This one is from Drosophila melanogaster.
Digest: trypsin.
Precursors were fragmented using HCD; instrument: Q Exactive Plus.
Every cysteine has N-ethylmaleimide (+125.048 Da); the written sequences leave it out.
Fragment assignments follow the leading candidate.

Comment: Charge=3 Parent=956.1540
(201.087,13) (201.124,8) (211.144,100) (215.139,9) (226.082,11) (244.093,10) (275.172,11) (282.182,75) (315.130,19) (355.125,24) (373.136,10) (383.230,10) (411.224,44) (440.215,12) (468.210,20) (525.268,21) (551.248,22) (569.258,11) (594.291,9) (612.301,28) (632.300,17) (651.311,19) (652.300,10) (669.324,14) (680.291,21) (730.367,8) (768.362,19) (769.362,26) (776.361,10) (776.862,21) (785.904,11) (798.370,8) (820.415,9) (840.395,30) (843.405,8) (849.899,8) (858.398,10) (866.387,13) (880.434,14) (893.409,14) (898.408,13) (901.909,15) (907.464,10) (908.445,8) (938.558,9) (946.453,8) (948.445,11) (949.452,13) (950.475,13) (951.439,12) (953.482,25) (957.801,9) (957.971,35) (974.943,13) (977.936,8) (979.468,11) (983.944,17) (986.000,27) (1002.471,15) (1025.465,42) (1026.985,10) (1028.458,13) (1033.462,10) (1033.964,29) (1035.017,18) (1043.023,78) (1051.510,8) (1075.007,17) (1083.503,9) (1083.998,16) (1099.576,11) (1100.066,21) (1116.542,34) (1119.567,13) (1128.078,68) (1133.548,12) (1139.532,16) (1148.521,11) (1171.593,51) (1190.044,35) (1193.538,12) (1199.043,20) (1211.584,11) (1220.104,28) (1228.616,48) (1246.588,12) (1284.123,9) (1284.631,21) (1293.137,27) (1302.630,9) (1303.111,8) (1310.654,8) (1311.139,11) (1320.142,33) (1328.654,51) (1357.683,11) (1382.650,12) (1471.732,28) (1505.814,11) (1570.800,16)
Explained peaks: 275.172 y3+ +AGK, 632.300 y6+ +NNE, 769.362 y7+ +H, 840.395 y8+ +A, 1116.542 y10+ +YL, 1357.683 y12+ +QL, 1471.732 y13+ +N, 1570.800 y14+ +V, 785.904 y14++, 986.000 y18++, 1043.023 y19++ +N, 1099.576 y20++ +I, 1128.078 y21++ +G, 1171.593 y22++ +S, 1228.616 y23++ +N, 1293.137 y24++ +E, 1328.654 y25++ +A, 211.144 b2+ +[+26.0157]-AL, 282.182 b3+ +A, 411.224 b4+ +E, 525.268 b5+ +N, 612.301 b6+ +S, 669.324 b7+ +G, 1119.567 y21-NH3++, 1220.104 y23-NH3++, 1284.123 y24-H2O++, 1284.631 y24-NH3++, 1320.142 y25-NH3++, 594.291 b6-H2O+, 651.311 b7-H2O+, 652.300 b7-NH3+, 383.230 a4+, 950.475 p-NH3+++, 201.087 internal AE, 226.082 internal EN-H2O, 244.093 internal EN, 315.130 internal AEN
Match: [+26.0157]-ALAENSGINGTEIVNQLYLAHNNEAGK
Probability: 0.90
Close rivals: n/a
Theoretical neutral mass: 2865.4257 Da
Organism: Drosophila melanogaster
Observed mass: 2865.440 Da
Stretches of unproven order: A1-L2, G10-I13, Q16-L17, Y18-L19, N22-E24, A25-K27